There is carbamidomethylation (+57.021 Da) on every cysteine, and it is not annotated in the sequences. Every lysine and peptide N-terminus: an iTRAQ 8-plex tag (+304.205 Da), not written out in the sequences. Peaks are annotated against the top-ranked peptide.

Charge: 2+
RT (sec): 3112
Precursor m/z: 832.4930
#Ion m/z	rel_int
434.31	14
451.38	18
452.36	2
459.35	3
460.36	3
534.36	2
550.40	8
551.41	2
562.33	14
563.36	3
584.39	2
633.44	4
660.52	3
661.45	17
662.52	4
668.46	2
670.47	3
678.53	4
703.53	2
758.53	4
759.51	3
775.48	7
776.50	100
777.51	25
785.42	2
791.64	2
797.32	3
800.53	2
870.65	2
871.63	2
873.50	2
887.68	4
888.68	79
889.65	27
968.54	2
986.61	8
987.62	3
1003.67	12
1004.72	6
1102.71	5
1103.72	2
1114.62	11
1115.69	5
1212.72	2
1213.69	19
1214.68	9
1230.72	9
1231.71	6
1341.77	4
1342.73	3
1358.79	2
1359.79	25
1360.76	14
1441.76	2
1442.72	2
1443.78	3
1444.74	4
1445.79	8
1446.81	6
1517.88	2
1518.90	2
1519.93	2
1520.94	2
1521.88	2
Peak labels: 434.31 is b1, 451.38 is y1, 452.36 is y1 13C, 534.36 is a2, 550.40 is y2, 551.41 is y2 13C, 562.33 is b2, 563.36 is b2 13C, 633.44 is a3, 660.52 is y3-H2O, 661.45 is b3, 662.52 is b3 13C, 678.53 is y3, 758.53 is b4-H2O, 776.50 is b4, 777.51 is b4 13C, 791.64 is y4, 871.63 is y5-NH3, 873.50 is b5, 888.68 is y5, 889.65 is y5 13C, 968.54 is b6-H2O, 1003.67 is y6, 1004.72 is y6 13C, 1102.71 is y7, 1103.72 is y7 13C, 1114.62 is b7, 1115.69 is b7 13C, 1212.72 is y8-H2O, 1213.69 is b8, 1214.68 is b8 13C, 1230.72 is y8, 1231.71 is y8 13C
Plausible peptides:
* EQVDPLQVK [firm, 99%]
Elemental formula: C60[13C]14H126N18[15N]2O22; Mass error: -3.1 ppm; Cleavages seen: 8 of 8; From protein: Microtubule-actin cross-linking factor 1 (Macf1, D3ZHV2); Residues: 3215-3223

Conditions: Sample from Rattus rattus. Recorded for this sample: material: INS-1E insulinoma cells; strain: INS-1E. The digestion used trypsin. The spectra come from LTQ Orbitrap Velos, and fragmentation was by CID. Low-resolution MS/MS; allow 0.5 m/z on fragment masses.